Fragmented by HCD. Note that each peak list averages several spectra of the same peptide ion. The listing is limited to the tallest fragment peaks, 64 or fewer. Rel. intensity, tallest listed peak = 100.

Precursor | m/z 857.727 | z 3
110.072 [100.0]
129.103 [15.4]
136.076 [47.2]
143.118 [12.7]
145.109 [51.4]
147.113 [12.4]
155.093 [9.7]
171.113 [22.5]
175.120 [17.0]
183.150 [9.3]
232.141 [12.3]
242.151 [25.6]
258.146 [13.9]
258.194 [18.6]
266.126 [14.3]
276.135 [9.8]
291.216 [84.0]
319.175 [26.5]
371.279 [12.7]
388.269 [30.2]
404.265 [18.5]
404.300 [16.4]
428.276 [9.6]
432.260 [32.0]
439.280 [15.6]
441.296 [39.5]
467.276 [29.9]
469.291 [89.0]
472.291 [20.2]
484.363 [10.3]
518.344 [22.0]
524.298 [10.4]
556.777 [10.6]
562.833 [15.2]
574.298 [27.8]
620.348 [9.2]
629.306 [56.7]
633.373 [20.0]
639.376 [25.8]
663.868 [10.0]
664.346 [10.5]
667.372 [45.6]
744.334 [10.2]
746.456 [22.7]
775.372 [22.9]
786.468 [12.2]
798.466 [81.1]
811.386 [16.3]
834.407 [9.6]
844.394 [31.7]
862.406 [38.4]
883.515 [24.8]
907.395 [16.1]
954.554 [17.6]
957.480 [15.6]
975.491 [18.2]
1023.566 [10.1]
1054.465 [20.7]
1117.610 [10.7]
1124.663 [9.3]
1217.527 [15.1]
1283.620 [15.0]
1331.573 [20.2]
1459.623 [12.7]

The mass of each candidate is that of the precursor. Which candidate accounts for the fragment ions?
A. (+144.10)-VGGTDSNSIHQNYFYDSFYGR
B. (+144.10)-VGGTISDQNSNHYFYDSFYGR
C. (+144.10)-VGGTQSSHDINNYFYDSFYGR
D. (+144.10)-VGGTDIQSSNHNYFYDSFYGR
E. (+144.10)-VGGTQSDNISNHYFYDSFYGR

Answer: A ((+144.10)-VGGTDSNSIHQNYFYDSFYGR).

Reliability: near certain
Peak assignments: 110.07: immonium H, 629.31: y5, 145.11: cleaved tag, 136.08: immonium Y, 862.41: b8, 844.39: b8-H2O, 574.30: b5, 775.37: b7, 1054.47: y8, 1331.57: y10, 975.49: b9, 175.12: y1, 907.40: y7, 957.48: b9-H2O, 1217.53: y9, 1459.62: y11, 232.14: y2, 556.78: b10 2+, 744.33: y6, 834.41: a8